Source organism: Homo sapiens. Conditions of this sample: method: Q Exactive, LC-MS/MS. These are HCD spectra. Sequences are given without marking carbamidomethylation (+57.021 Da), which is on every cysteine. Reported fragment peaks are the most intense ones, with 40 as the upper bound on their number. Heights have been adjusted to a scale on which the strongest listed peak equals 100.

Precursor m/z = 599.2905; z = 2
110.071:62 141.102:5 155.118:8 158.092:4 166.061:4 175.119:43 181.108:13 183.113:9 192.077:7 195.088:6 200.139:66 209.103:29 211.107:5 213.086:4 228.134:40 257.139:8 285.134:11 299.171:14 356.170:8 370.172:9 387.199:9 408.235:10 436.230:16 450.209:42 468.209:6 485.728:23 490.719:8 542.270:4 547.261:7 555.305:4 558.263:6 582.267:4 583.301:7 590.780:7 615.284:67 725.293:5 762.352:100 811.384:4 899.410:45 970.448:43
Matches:
1. NIAHFGGNPDR	99%
Chemical formula: C51H76N18O16
Monoisotopic mass: 1196.5687 Da
Protein: Cocaine esterase (CES2, O00748)
Location: 211-221
Observed mass: 1196.566 Da
Peak identities: 175.119 y1, 387.199 y3, 558.263 y5, 615.284 y6, 762.352 y7, 899.410 y8, 450.209 y8++, 970.448 y9, 485.728 y9++, 542.270 y10++, 228.134 b2, 299.171 b3, 436.230 b4, 583.301 b5, 811.384 b8, 158.092 y1-NH3, 370.172 y3-NH3, 211.107 b2-NH3, 200.139 a2, 408.235 a4, 555.305 a5, 590.780 precursor-NH3++, 181.108 AH-CO internal, 209.103 AH internal, 213.086 PD internal, 257.139 HF-CO internal, 285.134 HF internal, 356.170 AHF internal, 110.071 imm. H